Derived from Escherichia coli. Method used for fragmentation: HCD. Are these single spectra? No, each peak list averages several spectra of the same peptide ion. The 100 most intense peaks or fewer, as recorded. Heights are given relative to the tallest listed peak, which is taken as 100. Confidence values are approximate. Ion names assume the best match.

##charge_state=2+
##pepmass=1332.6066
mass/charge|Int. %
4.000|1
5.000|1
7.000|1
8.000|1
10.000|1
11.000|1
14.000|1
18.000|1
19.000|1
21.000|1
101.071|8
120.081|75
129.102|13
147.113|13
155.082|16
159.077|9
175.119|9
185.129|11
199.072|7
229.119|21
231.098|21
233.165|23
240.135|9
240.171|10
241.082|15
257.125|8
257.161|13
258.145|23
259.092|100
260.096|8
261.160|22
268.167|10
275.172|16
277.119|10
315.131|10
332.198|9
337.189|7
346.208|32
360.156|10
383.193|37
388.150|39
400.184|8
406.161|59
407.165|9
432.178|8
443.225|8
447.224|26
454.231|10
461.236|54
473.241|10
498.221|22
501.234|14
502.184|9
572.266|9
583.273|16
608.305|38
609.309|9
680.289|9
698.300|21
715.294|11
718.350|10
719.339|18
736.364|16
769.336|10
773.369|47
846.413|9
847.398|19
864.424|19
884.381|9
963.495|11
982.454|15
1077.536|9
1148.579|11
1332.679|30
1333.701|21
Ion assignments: 101.071 is imm. Q | 120.081 is imm. F | 129.102 is y1-H2O+ | 147.113 is y1+ | 155.082 is PG internal | 185.129 is LA internal | 229.119 is ID internal | 231.098 is a2+ | 233.165 is FL-CO internal | 241.082 is b2-H2O+ | 257.125 is QQ internal | 257.161 is y2-H2O+ | 258.145 is y2-NH3+ | 259.092 is b2+ | 260.096 is b2+ isotope | 261.160 is FL internal | 268.167 is PGI internal | 275.172 is y2+ | 277.119 is EF internal | 315.131 is N[Deamidated]AQ internal | 332.198 is FLA internal | 346.208 is y3+ | 383.193 is PGID internal | 388.150 is b3-H2O+ | 400.184 is DANV internal | 406.161 is b3+ | 407.165 is b3+ isotope | 443.225 is y4-H2O+ | 447.224 is FLAD internal | 454.231 is PGIDA internal | 461.236 is y4+ | 501.234 is b4-H2O+ | 583.273 is PGIDAE internal | 608.305 is y5+ | 609.309 is y5+ isotope | 719.339 is y6-NH3+ | 736.364 is y6+ | 847.398 is y7-NH3+ | 864.424 is y7+ | 963.495 is y8+ | 1077.536 is y9+ | 1148.579 is y10+
Likeliest peptide: EEFLADNPGIDAEDANVQQFN[Deamidated]AQK, 0.99
Theoretical neutral mass: 2663.1987 Da | From protein: Acidic protein MsyB (msyB, P25738) | Position in protein: 16-39 | Organism: Escherichia coli